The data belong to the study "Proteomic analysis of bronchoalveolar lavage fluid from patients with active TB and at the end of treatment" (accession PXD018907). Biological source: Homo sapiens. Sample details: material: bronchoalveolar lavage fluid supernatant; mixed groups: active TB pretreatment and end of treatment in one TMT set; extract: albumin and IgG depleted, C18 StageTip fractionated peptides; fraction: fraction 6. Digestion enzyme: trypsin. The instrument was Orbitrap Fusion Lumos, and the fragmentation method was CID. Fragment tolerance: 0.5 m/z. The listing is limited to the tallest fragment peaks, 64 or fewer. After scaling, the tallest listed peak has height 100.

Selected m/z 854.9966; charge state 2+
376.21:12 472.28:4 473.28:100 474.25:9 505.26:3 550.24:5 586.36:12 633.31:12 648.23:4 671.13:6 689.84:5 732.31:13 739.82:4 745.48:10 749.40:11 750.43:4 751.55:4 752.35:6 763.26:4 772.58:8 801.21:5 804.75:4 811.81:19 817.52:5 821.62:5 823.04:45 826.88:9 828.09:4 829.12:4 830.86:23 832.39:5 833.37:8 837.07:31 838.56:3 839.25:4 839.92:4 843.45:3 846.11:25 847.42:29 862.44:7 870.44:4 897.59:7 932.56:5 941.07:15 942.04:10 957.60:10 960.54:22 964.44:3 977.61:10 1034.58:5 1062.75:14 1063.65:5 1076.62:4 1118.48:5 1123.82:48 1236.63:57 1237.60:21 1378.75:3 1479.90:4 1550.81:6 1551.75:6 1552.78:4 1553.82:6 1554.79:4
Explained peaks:
- y1 +K[+229.1629], 376.21
- y2 +P, 473.28
- y3 +I, 586.36
- y4 +Y, 749.40
- y5 +L, 862.44
- y6 +D, 977.61
- y7 +V, 1076.62
- y10 +SSQ, 1378.75
- y10^2+, 689.84
- b3 +[+229.1629]-TSS, 505.26
- b4 +Q, 633.31
- b5 +V, 732.31
- b6 +D, 847.42
- b9 +LYI, 1236.63
- a7, 932.56
- b7 or y6-17, 960.54
- parent-18^2+, 846.11
- y2 13C, 474.25
- y4 13C, 750.43
- b9 13C, 1237.60
Possible sequences:
  [+229.1629]-TSSQVDLYIPK[+229.1629]	secure
Mods: a TMT 6/10/11-plex tag on the N-terminus and a TMT 6/10/11-plex tag on K11
Precursor error: -1.5 ppm
Protein match: Corticosteroid-binding globulin (SERPINA6, P08185)
Organism: Homo sapiens
Cleavage: one end was not made by the enzyme